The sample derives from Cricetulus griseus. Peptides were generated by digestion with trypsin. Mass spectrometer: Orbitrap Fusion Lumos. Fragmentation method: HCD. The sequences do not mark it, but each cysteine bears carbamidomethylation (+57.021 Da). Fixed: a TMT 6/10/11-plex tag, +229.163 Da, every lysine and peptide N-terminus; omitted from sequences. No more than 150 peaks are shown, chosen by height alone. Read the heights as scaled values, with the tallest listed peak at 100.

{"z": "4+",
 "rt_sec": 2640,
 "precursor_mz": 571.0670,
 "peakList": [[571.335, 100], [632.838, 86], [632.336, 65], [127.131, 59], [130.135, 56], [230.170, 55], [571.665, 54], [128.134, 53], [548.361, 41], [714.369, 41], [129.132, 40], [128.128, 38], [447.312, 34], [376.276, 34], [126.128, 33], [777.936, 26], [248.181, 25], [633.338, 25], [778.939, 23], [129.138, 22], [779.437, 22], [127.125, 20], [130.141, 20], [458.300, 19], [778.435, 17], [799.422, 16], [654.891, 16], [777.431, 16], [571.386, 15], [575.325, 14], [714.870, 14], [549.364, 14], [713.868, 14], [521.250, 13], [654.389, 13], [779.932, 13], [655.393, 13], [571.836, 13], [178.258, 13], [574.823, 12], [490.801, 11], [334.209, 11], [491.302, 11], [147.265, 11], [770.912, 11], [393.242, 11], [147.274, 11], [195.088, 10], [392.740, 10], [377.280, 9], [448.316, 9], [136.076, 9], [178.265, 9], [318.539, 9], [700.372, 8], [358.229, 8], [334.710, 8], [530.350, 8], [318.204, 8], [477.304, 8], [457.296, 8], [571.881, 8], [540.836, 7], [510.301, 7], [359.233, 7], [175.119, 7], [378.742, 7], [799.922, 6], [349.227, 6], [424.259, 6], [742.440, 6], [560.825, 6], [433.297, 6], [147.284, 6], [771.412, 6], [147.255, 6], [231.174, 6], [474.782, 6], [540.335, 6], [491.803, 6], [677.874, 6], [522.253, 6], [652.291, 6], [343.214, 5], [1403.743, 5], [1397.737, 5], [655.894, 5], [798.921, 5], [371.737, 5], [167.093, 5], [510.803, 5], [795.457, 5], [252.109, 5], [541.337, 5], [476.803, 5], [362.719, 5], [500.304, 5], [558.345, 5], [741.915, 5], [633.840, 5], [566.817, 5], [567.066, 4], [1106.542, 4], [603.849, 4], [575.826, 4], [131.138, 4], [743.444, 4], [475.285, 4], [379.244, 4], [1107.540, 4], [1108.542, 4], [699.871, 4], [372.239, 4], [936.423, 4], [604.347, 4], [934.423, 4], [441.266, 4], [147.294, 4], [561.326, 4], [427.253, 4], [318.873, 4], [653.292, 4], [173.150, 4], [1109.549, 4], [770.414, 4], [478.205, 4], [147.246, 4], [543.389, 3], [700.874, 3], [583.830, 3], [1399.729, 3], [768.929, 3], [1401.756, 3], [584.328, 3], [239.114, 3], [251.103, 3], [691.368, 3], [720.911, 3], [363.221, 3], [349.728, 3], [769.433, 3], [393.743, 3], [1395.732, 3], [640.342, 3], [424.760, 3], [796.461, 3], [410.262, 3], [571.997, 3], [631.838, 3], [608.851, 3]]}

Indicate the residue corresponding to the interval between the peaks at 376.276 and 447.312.
Here the gap is 71.036, a match for alanine (A) with its residue mass of 71.037.

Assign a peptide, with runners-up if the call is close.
{"MKETAEN[Deamidated]YLGHTAK": "high"}

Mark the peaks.
632.838 (b7^2+ isotope), 632.336 (b7^2+), 127.131 (tag reporter), 130.135 (tag reporter), 230.170 (tag ion), 128.134 (tag reporter), 548.361 (y3), 129.132 (tag reporter), 128.128 (tag reporter), 447.312 (y2), 376.276 (y1), 126.128 (tag reporter), 633.338 (b7^2+ 2nd isotope), 129.138 (tag reporter), 127.125 (tag reporter), 130.141 (tag reporter), 575.325 (b6^2+ isotope), 549.364 (y3 isotope), 713.868 (b8^2+), 574.823 (b6^2+), 334.209 (y4-H2O^2+), 377.280 (y1 isotope), 448.316 (y2 isotope), 136.076 (Imm-Y), 334.710 (y4-H2O^2+ isotope), 530.350 (y3-H2O), 510.301 (b5^2+), 424.259 (b3^2+), 742.440 (y5), 231.174 (tag ion isotope), 474.782 (b4^2+), 343.214 (y4^2+), 798.921 (b10^2+), 510.803 (b5^2+ isotope), 362.719 (y5-H2O^2+), 633.840 (b7^2+ 3rd isotope), 575.826 (b6^2+ 2nd isotope), 131.138 (tag reporter), 743.444 (y5 isotope), 475.285 (b4^2+ isotope), 770.414 (b9^2+), 363.221 (y5-H2O^2+ isotope), 424.760 (b3^2+ isotope), 631.838 (y9^2+)

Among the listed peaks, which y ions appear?
y1, y2, y3, y4, y5 and y9.

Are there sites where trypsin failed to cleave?
Total missed: 1 (after K2).